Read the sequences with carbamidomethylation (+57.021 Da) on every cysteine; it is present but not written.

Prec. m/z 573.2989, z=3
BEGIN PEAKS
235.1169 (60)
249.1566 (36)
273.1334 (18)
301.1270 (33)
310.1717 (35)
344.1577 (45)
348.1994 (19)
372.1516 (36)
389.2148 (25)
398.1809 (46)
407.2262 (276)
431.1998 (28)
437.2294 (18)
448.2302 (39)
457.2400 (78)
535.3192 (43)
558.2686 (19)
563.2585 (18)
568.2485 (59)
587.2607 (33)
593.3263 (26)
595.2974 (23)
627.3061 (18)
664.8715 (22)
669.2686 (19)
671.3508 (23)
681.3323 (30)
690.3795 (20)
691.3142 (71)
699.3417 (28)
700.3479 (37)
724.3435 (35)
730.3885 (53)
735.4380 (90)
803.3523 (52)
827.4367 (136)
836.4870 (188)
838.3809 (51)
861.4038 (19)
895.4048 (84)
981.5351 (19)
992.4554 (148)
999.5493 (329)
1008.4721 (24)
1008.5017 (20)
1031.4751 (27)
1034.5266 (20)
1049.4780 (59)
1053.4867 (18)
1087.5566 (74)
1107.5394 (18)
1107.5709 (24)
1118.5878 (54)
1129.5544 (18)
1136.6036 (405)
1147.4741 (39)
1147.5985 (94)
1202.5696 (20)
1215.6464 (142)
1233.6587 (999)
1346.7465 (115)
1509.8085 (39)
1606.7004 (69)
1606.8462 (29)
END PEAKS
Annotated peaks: 235.1169 = internal PH; 273.1334 = internal HY-CO; 301.1270 = internal HY; 310.1717 = y2; 344.1577 = a3; 348.1994 = internal IPH; 372.1516 = b3; 389.2148 = y3-H2O; 398.1809 = internal PHY; 407.2262 = y3; 535.3192 = y4; 664.8715 = y11-H2O(2+); 699.3417 = internal PHYTSL; 735.4380 = y6; 836.4870 = y7; 981.5351 = y8-H2O; 999.5493 = y8; 1118.5878 = y9-H2O; 1136.6036 = y9; 1215.6464 = y10-H2O; 1233.6587 = y10; 1346.7465 = y11; 1509.8085 = y12; 1606.8462 = y13
Likeliest peptide: [Glu->pyro-Glu]-EPYIPHYTSLKPYK (0.85); none of these (0.15)
PTMs: cyclisation to pyroglutamate on the N-terminus
Molecular formula: C84H120N18O21
Cleavages seen: 11 of 13
From protein: Ciliary microtubule inner protein 2A (Cimip2a, Q9D4K5)
Residues whose order the peaks leave open: S9-L10, Y13-K14

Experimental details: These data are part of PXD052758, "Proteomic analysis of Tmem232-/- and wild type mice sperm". The sample was prepared from Mus musculus. Conditions of this sample: material: sperm from caudal epididymis; time: 8 weeks old; multiplexed genotypes: Tmem232 knockout and wild type. Proteins were digested with trypsin. Spectra from timsTOF Pro. Processing: isotope clusters collapsed and converted to charge 1; other peaks left as measured.